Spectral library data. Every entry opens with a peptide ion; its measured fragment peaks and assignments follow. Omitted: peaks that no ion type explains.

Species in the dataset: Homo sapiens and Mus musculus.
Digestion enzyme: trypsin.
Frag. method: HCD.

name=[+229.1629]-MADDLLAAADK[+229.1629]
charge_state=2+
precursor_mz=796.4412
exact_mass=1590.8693
Ion m/z, Int., Ion
230.169, 9999, whole tag
333.215, 1238, a1
361.211, 2470, b1
376.275, 8406, y1
404.252, 497, a2
432.245, 825, b2
491.302, 849, y2
547.274, 3508, b3
562.343, 1834, y3
633.375, 2279, y4
662.301, 7972, b4
704.415, 2653, y5
775.387, 3155, b5
817.500, 1644, y6
888.468, 2748, b6
930.582, 2584, y7
959.505, 2710, b7
1030.544, 1810, b8
1045.610, 1020, y8
1101.580, 728, b9
1160.637, 595, y9
1198.596, 467, b10-18
1216.612, 1884, b10
1231.671, 1053, y10
//
How sure: near certain